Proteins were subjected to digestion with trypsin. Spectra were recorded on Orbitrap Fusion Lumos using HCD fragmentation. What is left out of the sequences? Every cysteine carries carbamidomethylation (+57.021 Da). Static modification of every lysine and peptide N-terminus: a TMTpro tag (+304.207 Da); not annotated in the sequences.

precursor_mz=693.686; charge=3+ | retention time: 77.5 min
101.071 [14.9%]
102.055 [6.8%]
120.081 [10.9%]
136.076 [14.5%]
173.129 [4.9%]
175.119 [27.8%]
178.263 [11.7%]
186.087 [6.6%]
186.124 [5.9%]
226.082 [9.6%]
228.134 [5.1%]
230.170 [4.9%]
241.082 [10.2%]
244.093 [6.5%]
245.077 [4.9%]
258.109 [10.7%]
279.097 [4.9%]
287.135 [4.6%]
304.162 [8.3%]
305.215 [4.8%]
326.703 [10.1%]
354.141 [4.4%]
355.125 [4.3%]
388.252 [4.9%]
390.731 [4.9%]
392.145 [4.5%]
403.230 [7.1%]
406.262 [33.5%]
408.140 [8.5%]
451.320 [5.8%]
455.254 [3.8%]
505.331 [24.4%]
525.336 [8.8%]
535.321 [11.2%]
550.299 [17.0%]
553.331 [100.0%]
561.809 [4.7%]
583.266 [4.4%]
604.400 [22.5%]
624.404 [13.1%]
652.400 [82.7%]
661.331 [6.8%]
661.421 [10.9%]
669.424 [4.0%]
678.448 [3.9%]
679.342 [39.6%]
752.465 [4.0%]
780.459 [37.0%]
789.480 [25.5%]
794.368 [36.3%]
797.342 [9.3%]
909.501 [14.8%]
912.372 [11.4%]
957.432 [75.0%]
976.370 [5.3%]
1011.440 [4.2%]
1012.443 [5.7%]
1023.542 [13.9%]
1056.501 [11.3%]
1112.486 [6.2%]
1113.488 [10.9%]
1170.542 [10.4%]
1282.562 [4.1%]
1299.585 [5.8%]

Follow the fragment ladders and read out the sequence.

The neutral mass of the precursor (m/z 693.686, 3+) is 2078.036 Da.

The y series goes from the C-terminus, and its starting value is water plus a proton (19.018):
y1 175.119: +156.101 = R
y2 304.162: +129.043 = E
y3 403.230: +99.068 = V
y4 550.299: +147.069 = F
y5 679.342: +129.043 = E
y6 794.368: +115.026 = D
y7 957.432: +163.064 = Y
y8 1056.501: +99.069 = V
y9 1170.542: +114.041 = N
y10 1299.585: +129.043 = E
Remainder from the last y ion to MH+: 779.46 = unidentified residues

b ladder as read from the N-terminus, with a proton (1.007) as the base:
b1 406.262: +405.255 = T with the terminal +304.21
b2 553.331: +147.069 = F
b3 652.400: +99.069 = V
b4 780.459: +128.059 = Q
b5 909.501: +129.042 = E
b6 1023.542: +114.041 = N

The assignment is TFVQENVYDEFVER, and calculation gives its mass as 2078.028 Da.

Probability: 99%
Fragment matches: 101.071 [Imm-Q], 102.055 [Imm-E], 120.081 [Imm-F], 136.076 [Imm-Y], 175.119 [y1], 226.082 [int EN-H2O], 228.134 [int VQ], 244.093 [int EN], 245.077 [int DE], 258.109 [int QE], 279.097 [int YD], 287.135 [y2-NH3], 304.162 [y2], 305.215 [tag ion], 392.145 [int DEF], 403.230 [y3], 406.262 [b1], 408.140 [int YDE], 525.336 [a2], 535.321 [b2-H2O], 550.299 [y4], 553.331 [b2], 624.404 [a3], 652.400 [b3], 661.331 [y5-H2O], 679.342 [y5], 752.465 [a4], 780.459 [b4], 794.368 [y6], 909.501 [b5], 957.432 [y7], 1023.542 [b6], 1056.501 [y8], 1170.542 [y9], 1282.562 [y10-NH3], 1299.585 [y10]
Apparently also in the isolation window: TVVGQITVDMM(+15.99)YGGMR (3+, m/z 693.35): 505.331 [b2], 583.266 [y5], 604.400 [b3], 661.421 [b4], 789.480 [b5], 976.370 [y8]